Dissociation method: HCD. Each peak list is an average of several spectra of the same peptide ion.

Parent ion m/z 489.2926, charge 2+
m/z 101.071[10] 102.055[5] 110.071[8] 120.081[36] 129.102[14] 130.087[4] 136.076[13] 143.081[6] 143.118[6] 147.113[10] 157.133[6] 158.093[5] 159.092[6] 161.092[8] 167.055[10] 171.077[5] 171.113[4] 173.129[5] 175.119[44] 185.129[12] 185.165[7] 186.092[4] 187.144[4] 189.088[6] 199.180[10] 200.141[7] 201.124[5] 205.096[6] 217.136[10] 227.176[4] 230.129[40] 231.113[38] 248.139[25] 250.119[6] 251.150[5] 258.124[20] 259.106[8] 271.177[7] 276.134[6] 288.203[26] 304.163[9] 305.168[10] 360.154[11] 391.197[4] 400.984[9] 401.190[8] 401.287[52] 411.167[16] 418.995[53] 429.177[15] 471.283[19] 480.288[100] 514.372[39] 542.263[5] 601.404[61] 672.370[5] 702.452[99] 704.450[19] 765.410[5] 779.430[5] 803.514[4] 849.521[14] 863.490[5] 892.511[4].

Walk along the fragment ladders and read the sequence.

The precursor ion (m/z 489.2926, charge 2+) has a neutral mass of 976.571 Da.

The y ladder begins at 19.018 (water plus a proton) and is read from the C-terminus:
y1 175.119: +156.101 = R
y2 288.203: +113.084 = L/I
y3 401.287: +113.084 = L/I
y4 514.372: +113.085 = L/I
y5 601.404: +87.032 = S
y6 702.452: +101.048 = T
y7 849.521: +147.069 = F
Step from the last y ion to MH+: 128.06 = Q

Answer: the peptide is QFTSLLLR, with calculated mass 976.571 Da. The steps do not tell L from I, so the letters chosen there are not shown by the ladders.

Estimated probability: 99%
Peaks accounted for:
- 101.071: a1
- 120.081: imm F
- 158.093: y1-NH3
- 161.092: internal TS-CO
- 171.077: internal TS-H2O
- 173.129: internal SL-CO
- 175.119: y1
- 189.088: internal TS
- 199.180: internal LL-CO
- 201.124: internal SL
- 227.176: internal LL
- 248.139: a2
- 258.124: b2-H2O
- 259.106: b2-NH3
- 271.177: y2-NH3
- 276.134: b2
- 288.203: y2
- 360.154: b3-NH3
- 401.287: y3
- 480.288: precursor-H2O++
- 514.372: y4
- 601.404: y5
- 672.370: b6-H2O
- 702.452: y6
- 849.521: y7